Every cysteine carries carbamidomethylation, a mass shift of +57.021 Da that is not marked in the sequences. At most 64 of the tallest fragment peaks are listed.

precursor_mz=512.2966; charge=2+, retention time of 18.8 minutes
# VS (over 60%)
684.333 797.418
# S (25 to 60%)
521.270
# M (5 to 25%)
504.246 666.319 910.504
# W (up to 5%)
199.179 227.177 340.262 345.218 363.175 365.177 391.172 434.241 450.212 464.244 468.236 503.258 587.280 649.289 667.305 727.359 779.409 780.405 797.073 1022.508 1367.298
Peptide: LLLYQLFN
Confidence: firm, 99%
PTMs: none
Theoretical neutral mass: 1022.5801 Da
Mass error: -1.4 ppm
Measured neutral mass: 1022.579 Da
Specificity: one end was not made by the enzyme
Labelled peaks: y4 = 521.270, y5 = 684.333, y6 = 797.418, y7 = 910.504, b2 = 227.177, b3 = 340.262, y4-H2O = 503.258, y4-NH3 = 504.246, y5-NH3 = 667.305, y6-NH3 = 780.405, a2 = 199.179

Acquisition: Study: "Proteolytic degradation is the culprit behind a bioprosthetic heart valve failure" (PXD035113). The sample was prepared from Homo sapiens. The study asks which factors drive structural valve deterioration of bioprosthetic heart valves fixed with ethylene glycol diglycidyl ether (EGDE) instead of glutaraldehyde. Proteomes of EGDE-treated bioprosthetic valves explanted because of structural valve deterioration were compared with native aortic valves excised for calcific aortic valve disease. Proteolytic enzyme: trypsin. Acquired on maXis.